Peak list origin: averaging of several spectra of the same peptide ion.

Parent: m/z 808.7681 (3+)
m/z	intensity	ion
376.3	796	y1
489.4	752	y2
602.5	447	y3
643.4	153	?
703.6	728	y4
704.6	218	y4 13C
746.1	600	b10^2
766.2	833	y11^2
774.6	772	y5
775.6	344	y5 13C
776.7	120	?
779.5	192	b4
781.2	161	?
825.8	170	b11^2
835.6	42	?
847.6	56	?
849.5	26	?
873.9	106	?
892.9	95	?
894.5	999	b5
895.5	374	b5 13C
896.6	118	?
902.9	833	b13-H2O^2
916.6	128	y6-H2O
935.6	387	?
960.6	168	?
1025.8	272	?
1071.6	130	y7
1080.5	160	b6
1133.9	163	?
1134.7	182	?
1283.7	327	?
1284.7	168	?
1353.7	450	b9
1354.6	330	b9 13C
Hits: {"(+229.16)-WILHDWSDAHC(+57.02)ATLLK(+229.16)": "99%"}
Formula: C106[13C]8H172N26[15N]2O28S; Protein: Caffeic acid 3-O-methyltransferase (COMT, Q06509); Organism: Zea mays

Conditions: Sampled organism(s): Zea mays. The experiment used CID for fragmentation. MS2 resolution: low (0.5 m/z tolerance).